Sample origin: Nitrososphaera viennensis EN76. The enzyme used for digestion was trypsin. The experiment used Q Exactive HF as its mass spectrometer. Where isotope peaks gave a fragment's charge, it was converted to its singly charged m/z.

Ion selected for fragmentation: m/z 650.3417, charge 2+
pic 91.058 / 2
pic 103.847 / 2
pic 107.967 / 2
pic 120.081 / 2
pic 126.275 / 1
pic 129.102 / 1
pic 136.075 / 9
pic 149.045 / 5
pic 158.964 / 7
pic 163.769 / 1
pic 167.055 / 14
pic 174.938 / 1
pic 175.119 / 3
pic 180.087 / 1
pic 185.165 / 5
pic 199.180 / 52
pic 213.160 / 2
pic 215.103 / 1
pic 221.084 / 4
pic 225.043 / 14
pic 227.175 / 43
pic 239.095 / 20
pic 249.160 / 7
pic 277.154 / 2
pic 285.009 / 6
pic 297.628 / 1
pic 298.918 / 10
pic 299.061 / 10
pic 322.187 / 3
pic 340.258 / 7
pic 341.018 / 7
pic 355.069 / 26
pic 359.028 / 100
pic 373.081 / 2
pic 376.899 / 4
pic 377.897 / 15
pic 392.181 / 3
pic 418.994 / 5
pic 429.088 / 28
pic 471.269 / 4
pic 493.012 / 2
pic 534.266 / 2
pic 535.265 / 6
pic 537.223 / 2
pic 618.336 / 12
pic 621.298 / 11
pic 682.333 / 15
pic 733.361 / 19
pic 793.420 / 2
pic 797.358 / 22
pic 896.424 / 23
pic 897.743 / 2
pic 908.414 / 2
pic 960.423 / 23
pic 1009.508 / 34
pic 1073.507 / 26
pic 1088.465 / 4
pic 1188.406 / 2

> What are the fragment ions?
y(1) +R 175.119
y(5) 535.265
y(6) +F 682.333
y(7) +D 797.358
y(8) +Y 960.423
y(9) +L 1073.507
b(2) +II 227.175
b(3) +L 340.258
y(5)-CH4SO 471.269
y(6)-CH4SO 618.336
y(7)-CH4SO 733.361
y(8)-CH4SO 896.424
y(9)-CH4SO 1009.508
a(2) 199.180
int LYD 392.181
immonium F 120.081
immonium Y 136.075

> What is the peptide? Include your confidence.
IILYDFGM(+15.99)VGR
Confidence: 99%